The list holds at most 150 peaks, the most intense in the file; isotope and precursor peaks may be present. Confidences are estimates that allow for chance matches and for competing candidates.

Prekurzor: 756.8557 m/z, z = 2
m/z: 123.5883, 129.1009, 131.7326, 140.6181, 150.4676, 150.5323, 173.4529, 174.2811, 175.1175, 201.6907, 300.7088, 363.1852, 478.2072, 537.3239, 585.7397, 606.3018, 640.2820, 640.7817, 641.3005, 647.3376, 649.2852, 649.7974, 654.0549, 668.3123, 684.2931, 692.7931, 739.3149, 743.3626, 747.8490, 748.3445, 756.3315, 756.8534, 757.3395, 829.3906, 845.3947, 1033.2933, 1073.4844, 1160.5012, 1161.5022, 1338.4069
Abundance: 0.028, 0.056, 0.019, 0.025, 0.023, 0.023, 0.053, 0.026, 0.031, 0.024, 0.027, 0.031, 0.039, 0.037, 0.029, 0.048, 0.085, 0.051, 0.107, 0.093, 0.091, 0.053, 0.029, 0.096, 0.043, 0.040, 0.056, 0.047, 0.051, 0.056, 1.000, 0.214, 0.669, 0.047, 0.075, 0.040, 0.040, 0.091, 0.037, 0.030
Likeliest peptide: SKHSNSEHKDSEK (confidence 0.98)
Intensity explained: 29% | Bonds covered: 8 of 12 | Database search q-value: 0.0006 | Observed mass: 1511.697 Da | Order not fixed by the main ion series: S1-K2, N5-S6, S11-K13
Assigned peaks: 129.10 [y1-H2O], 363.19 [y3], 478.21 [y4], 606.30 [y5], 640.28 [y11-H2O^2], 640.78 [y11-H2O^2 13C], 641.30 [b6], 649.29 [y11^2], 743.36 [y6], 747.85 [prec-H2O^2], 748.34 [prec-NH3^2], 756.85 [prec^2], 1073.48 [y9], 1160.50 [y10], 1161.50 [y10 13C]

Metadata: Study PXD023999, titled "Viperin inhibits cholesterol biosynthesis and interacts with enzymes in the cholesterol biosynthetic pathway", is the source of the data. The sample was taken from Homo sapiens. Digested with trypsin. Precursors were fragmented using HCD; instrument: Orbitrap Fusion.